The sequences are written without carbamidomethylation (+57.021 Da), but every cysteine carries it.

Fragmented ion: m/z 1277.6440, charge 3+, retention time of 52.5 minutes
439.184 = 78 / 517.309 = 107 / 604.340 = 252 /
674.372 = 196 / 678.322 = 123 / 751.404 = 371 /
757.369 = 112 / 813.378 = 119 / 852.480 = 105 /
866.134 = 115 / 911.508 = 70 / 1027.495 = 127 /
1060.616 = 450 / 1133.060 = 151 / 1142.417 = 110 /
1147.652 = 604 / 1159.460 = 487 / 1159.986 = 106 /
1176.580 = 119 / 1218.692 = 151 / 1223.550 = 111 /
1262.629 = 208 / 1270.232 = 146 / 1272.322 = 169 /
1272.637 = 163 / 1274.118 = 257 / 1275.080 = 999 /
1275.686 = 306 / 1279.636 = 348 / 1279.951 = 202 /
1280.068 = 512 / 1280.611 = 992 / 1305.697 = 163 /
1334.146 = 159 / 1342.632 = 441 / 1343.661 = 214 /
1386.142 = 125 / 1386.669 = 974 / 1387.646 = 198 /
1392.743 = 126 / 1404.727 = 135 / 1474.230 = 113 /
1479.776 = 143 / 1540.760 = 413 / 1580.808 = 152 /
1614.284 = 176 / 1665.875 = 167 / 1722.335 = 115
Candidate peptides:
- TLQNTPQHDWASSESLSALVVSSSSASPLVFSQITR [probable, 90%]
Modified residues: none
Elemental formula: C166H264N46O58
Mass error: -0.5 ppm
Explained intensity: 34%
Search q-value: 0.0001
Neutral mass: 3829.910 Da
Stretches of unproven order: T1-V20, P28-V30, Q33-R36
Peaks accounted for: 517.309 y4; 604.340 y5; 751.404 y6; 1060.616 y9; 1147.652 y10; 1218.692 y11; 1305.697 y12; 1392.743 y13; 1479.776 y14; 1665.875 y16; 1133.060 b21++; 1176.580 b22++; 1342.632 b26++; 1386.142 b27++; 1540.760 b30++; 1614.284 b31++; 1334.146 b26-NH3++

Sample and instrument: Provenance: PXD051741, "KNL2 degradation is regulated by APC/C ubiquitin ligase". The sample is from Arabidopsis thaliana. Sample conditions: extract: IgG bead affinity purification, in-gel tryptic digest. Proteolytic enzyme: trypsin. Spectra from maXis.